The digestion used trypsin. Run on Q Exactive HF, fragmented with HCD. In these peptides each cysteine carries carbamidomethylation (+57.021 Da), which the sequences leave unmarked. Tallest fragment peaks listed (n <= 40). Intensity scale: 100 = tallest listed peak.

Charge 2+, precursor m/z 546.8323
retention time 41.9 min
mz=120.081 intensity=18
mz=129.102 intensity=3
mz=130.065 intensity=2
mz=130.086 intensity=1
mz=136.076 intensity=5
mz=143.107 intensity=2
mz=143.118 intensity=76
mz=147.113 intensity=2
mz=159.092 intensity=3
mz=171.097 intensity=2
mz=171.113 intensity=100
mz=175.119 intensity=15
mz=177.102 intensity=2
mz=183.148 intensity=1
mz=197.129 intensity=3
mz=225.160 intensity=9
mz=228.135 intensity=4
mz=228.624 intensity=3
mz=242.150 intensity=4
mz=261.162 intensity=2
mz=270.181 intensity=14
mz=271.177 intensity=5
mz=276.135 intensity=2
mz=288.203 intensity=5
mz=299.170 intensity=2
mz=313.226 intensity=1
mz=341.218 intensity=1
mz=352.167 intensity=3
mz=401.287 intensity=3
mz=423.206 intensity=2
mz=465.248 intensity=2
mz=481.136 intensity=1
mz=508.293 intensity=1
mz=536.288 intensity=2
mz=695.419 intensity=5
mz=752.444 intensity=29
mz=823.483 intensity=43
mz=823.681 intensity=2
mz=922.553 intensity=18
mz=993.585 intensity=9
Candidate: VAVAGFFIIR
Est. probability: 99%
PTMs: none
Precursor error: +0.8 ppm
Explained intensity: 89%
Bond coverage: 8 of 9
Peaks accounted for:
Imm-F: 120.081
a2: 143.118
b2: 171.113
y1: 175.119
int. VAG: 228.135
int. AVA: 242.150
int. FI: 261.162
b3: 270.181
y2-NH3: 271.177
int. AGF: 276.135
y2: 288.203
int. AVAG: 299.170
a4: 313.226
b4: 341.218
int. GFF: 352.167
y3: 401.287
int. GFFI: 465.248
y5: 695.419
y6: 752.444
y7: 823.483
y8: 922.553
y9: 993.585